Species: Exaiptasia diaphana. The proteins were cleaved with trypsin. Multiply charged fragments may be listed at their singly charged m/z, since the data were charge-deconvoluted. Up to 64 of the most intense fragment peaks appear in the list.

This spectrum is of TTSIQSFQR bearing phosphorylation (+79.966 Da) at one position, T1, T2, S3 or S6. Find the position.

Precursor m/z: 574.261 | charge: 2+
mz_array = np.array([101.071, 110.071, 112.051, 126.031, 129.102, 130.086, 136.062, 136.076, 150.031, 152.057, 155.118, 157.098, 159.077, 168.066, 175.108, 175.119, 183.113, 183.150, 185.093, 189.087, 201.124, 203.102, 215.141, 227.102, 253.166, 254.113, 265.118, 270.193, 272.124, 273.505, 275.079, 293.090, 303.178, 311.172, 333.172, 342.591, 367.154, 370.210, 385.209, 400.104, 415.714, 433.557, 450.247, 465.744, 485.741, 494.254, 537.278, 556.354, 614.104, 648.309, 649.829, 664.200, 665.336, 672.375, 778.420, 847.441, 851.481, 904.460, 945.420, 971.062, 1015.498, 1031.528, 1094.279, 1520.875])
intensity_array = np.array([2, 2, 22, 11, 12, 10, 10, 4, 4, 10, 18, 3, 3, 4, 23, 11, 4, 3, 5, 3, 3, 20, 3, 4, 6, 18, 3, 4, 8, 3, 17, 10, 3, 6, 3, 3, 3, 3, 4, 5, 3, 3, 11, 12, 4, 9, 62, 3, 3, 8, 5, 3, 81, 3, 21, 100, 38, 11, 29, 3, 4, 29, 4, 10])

Ion(s) b2 at 203.102 and y7 at 945.420: match for S3, no match for T2. Modification at S3 explains b2 at 203.102 and y7 at 945.420; modification at T1 does not. y4 at 537.278, y5 at 665.336 and y6 at 778.420 will fit S3 but will not fit S6. site: S3 | peptide: TTS[Phospho]IQSFQR.

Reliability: 99%
Peak identities: 101.071 is Imm-Q; 175.108 is a2; 175.119 is y1; 185.093 is b2-H2O; 203.102 is b2; 272.124 is b3-H3PO4; 303.178 is y2; 333.172 is y5^2; 385.209 is b4-H3PO4; 450.247 is y3; 537.278 is y4; 648.309 is y5-NH3; 665.336 is y5; 778.420 is y6; 847.441 is y7-H3PO4; 945.420 is y7